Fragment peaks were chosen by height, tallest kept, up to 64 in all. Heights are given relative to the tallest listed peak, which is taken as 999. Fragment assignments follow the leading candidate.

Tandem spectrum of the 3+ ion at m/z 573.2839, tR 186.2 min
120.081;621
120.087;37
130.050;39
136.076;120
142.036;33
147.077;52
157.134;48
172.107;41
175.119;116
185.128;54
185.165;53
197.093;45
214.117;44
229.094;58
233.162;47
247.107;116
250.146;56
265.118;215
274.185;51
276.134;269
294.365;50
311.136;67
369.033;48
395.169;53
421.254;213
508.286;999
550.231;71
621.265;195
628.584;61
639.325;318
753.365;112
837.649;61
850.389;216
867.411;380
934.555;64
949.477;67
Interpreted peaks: 175.119 = y1+, 274.185 = y2+, 421.254 = y3+, 508.286 = y4+, 639.325 = y5+, 753.365 = y6+, 867.411 = y7+, 850.389 = y7-NH3+, 550.231 = b4-H2O+, 621.265 = b5-H2O+, 265.118 = a2+, 157.134 = internal AL-CO, 185.128 = internal AL, 214.117 = internal VN, 229.094 = internal NN, 276.134 = internal FQ, 311.136 = internal YF, 120.081 = immonium F, 136.076 = immonium Y
Peptide call: EYFQALVNNMSFVR, probability 99%
Mods: none | Chemical formula: C78H116N20O22S | Calculated monoisotopic mass: 1716.8294 Da | Error: +0.3 ppm | Backbone bonds with an ion: 7 of 13 | Source protein: DNA-dependent protein kinase catalytic subunit (PRKDC, P78527) | Location: 2298-2311 | Organism: Homo sapiens

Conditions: The sample was obtained from Homo sapiens. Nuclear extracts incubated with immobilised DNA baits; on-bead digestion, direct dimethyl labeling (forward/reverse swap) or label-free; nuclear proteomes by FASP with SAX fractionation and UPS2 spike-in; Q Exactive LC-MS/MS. Sample conditions: strain: K562; treatment: none (nuclear proteome); extract: nuclear extract, FASP digest; method: label-free, SAX fractionation; fraction: SAX pH 5. Note that fragmentation was by HCD.